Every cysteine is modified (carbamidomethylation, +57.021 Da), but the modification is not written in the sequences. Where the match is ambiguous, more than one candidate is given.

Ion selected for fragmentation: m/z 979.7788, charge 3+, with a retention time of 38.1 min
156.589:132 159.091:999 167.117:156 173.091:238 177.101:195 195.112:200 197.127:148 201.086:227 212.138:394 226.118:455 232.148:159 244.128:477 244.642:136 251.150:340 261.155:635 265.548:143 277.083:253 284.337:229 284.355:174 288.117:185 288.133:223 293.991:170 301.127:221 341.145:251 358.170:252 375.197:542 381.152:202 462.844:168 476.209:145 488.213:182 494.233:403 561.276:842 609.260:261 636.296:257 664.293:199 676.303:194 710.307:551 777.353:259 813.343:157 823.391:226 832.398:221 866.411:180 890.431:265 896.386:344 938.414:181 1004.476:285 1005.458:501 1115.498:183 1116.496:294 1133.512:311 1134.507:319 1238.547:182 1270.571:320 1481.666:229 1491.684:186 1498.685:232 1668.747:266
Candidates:
1) KM(ox)EASFWTAEEIDLHQDLTDWNNK (0.99)
PTMs: oxidation on M2
Calculated monoisotopic mass: 2936.3287 Da
Bond coverage: 13 of 23
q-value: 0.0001
Protein: ribonucleoside-diphosphate reductase (Fjoh_0522, A5FMM1)
Protein's organism: Flavobacterium johnsoniae
Observed mass: 2936.315 Da
Stretches of unproven order: K1-A4, S5-F6, T8-I12, D13-L14, N23-K24
Peak assignments:
ion	m/z
immonium W	159.091
internal-TA	173.091
internal-EA	201.086
b2-CH4SO	212.138
y2-NH3	244.128
internal-LH	251.150
y2	261.155
internal-M(ox)E	277.083
internal-EAS	288.117
internal-WT	288.133
internal-WN	301.127
y3-NH3	358.170
y3	375.197
internal-HQD	381.152
b4	476.209
internal-WTAE	488.213
y8-H2O++	494.233
y4	561.276
y5	676.303
b6	710.307
y6	777.353
b7-CH4SO	832.398
y7	890.431
b7	896.386
b9-CH4SO	1004.476
y8	1005.458
y9-H2O	1115.498
y9-NH3	1116.496
y9	1133.512
y9 isotope	1134.507
y10	1270.571
y12-NH3	1481.666
y12	1498.685

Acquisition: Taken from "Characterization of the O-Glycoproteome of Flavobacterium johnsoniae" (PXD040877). Organism of origin: Flavobacterium johnsoniae UW101. Experimental condition: strain: UW101; material: soluble fraction; extract: SDS-PAGE gel bands, trypsin digest. The sample was digested using trypsin. Data acquired on Orbitrap Fusion Lumos.